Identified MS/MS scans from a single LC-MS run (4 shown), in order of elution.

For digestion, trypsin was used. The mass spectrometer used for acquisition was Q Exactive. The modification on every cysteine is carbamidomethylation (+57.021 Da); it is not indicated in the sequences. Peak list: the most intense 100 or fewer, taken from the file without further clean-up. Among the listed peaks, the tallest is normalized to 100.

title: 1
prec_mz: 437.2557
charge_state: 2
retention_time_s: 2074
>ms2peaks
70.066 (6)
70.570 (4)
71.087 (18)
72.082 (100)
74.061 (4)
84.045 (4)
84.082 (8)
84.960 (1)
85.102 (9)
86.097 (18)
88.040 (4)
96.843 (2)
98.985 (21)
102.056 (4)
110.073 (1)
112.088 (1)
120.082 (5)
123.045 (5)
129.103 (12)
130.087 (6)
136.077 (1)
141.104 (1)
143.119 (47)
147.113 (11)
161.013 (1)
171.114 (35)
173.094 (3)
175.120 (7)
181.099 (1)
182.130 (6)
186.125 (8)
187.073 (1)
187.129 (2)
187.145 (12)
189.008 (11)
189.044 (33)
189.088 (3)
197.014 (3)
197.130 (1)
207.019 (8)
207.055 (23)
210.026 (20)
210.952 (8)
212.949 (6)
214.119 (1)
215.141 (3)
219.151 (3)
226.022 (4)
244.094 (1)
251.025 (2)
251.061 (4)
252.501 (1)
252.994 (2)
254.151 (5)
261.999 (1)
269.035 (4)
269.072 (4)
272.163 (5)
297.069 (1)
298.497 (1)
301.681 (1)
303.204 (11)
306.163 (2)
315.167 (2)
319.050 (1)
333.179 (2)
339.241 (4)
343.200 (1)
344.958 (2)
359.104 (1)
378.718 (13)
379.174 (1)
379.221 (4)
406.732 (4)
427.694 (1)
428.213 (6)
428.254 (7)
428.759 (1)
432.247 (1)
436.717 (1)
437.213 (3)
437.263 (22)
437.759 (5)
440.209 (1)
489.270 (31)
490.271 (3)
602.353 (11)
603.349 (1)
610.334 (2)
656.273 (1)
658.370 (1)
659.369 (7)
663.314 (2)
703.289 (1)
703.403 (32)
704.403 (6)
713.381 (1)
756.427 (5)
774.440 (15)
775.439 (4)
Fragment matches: y1 +K (147.113) | y3 +GV (303.204) | y4 +E (432.247) | y5 +G (489.270) | y6 +I (602.353) | y6^2+ (301.681) | y7 +T (703.403) | y8 +A (774.440) | b2 +VA (171.114) | b3 +T (272.163) | y1-H2O (129.103) | y1-NH3 (130.087) | y7-H2O^2+ (343.200) | y8-H2O (756.427) | y8-H2O^2+ (378.718) | b3-H2O (254.151) | a2 (143.119) | parent-H2O^2+ (428.254) | AT internal (173.094) | GE internal (187.073) | TI-CO internal (187.145) | TI-H2O internal (197.130) | TI internal (215.141) | GEG internal (244.094) | imm V (72.082) | imm T (74.061) | imm E-H2O (84.045) | imm K-NH3 (84.082) | imm L/I (86.097) | imm E (102.056) | y8-H2O^2+ 13C (379.221) | parent-H2O^2+ 13C (428.759) | y5 13C (490.271) | y7 13C (704.403) | y8 13C (775.439)
Sequence: VATIGEGVK - 99%
Precursor error: +0.1 ppm; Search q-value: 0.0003; Precursor neutral mass: 872.497 Da

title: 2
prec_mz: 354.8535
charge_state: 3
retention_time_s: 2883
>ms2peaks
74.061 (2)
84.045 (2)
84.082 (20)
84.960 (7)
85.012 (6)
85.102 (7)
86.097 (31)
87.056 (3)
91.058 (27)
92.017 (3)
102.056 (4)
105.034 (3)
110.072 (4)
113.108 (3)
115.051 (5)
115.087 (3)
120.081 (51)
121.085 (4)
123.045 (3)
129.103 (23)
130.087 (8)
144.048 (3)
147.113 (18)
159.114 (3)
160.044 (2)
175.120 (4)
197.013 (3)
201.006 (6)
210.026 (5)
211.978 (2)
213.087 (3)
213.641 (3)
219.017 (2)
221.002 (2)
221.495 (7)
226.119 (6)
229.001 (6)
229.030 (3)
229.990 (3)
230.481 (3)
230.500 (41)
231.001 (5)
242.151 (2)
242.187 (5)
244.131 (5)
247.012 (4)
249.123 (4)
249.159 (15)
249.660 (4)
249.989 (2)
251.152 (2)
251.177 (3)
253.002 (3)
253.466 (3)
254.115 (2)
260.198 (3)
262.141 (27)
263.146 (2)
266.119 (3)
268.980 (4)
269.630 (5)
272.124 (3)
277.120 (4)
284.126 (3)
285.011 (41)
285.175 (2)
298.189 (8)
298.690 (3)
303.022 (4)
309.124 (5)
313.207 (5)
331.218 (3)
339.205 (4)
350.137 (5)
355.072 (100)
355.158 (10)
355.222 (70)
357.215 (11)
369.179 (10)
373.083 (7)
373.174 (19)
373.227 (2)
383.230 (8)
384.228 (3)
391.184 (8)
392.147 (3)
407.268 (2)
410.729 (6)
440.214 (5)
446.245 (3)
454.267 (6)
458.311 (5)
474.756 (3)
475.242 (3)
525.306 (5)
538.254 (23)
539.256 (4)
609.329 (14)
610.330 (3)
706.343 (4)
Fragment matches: y1 +K (147.113) | y1^2+ (74.061) | y2 +D (262.141) | y3 +E (391.184) | y4 +F (538.254) | y4^2+ (269.630) | y6 +PA (706.343) | y8^2+ +KD (475.242) | b2 +LK (242.187) | b3 +D (357.215) | b4 +P (454.267) | b5 +A (525.306) | y1-H2O (129.103) | y1-NH3 (130.087) | y2-H2O (244.131) | y3-H2O (373.174) | b3-H2O (339.205) | DPA internal (284.126) | FED internal (392.147) | imm E-H2O (84.045) | imm K-NH3 (84.082) | imm L/I (86.097) | imm E (102.056) | imm F (120.081) | imm F 13C (121.085) | y2 13C (263.146) | y4 13C (539.256)
Sequence: LKDPAFEDK - 99%
Precursor error: -0.6 ppm; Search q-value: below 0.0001; Precursor neutral mass: 1061.539 Da

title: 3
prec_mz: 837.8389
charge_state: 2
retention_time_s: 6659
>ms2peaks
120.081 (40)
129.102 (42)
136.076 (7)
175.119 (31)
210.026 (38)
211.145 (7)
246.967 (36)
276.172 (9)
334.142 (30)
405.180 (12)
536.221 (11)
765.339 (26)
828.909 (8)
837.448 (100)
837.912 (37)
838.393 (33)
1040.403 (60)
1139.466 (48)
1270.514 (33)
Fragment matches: y1 +R (175.119) | y6 (765.339) | y8 +CD (1040.403) | y9 +V (1139.466) | y10 +M (1270.514) | b3 +ADF (334.142) | b4 +A (405.180) | b5 +M (536.221) | imm F (120.081)
Sequence: ADFAMVCDTGMWDR - 90%
Precursor error: -0.2 ppm; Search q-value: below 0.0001; Precursor neutral mass: 1673.663 Da

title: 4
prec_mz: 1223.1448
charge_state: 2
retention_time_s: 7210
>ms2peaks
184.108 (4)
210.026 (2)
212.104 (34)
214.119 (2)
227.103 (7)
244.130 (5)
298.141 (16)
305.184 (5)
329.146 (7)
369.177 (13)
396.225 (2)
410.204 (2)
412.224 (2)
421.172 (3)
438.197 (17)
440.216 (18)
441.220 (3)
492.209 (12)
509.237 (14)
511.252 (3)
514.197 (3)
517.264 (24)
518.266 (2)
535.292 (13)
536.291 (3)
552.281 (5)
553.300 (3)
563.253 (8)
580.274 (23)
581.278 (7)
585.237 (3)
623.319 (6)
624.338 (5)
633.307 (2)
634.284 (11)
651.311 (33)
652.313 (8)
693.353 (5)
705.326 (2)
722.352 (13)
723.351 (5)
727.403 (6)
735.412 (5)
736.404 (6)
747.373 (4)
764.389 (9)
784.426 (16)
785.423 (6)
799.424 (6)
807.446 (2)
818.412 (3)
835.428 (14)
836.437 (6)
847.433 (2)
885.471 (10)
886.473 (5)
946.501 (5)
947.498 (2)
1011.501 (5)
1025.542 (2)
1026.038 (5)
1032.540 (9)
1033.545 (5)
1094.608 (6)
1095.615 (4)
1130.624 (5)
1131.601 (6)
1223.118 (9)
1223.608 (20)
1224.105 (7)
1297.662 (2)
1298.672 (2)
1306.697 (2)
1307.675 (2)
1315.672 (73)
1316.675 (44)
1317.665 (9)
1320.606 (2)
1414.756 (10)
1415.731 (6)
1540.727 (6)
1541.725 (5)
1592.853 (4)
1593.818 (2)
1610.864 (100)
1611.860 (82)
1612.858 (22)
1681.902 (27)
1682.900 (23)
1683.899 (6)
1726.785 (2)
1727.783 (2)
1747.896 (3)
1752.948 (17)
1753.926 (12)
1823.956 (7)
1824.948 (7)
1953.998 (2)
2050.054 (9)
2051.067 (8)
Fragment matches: y3 +GTK (305.184) | y5 +PD (517.264) | y7 +PI (727.403) | y8 +G (784.426) | y9 +T (885.471) | y10 +F (1032.540) | y12 +PW (1315.672) | y13 +V (1414.756) | y15 +PV (1610.864) | y16 +A (1681.902) | y17 +A (1752.948) | y18 +A (1823.956) | y20 +PE (2050.054) | y20^2+ (1025.542) | b4 (396.225) | b7 +PEA (693.353) | b8 +A (764.389) | b9 +A (835.428) | b12 +PVV (1130.624) | y12-H2O (1297.662) | y12-NH3 (1298.672) | y15-H2O (1592.853) | y15-NH3 (1593.818) | b8-NH3 (747.373) | b9-NH3 (818.412) | a8 (736.404) | PN-CO internal (184.108) | PN internal (212.104) | AAA internal (214.119) | PE internal (227.103) | PEA internal (298.141) | PEAA internal (369.177) | PNPE internal (438.197) | PEAAA internal (440.216) | PNPEA internal (509.237) | PNPEAA internal (580.274) | PEAAA internal 13C (441.220) | y5 13C (518.266) | PNPEAA internal 13C (581.278) | y8 13C (785.423) | b9 13C (836.437) | y9 13C (886.473) | y10 13C (1033.545) | y12 13C (1316.675) | y15 13C (1611.860) | y15 13C2 (1612.858) | y16 13C (1682.900) | y16 13C2 (1683.899) | y18 13C (1824.948) | y20 13C (2051.067)
Sequence: ALPNPEAAAPVVPWFTGPIPDGTK - 99%
Precursor error: +0.4 ppm; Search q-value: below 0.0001; Precursor neutral mass: 2444.275 Da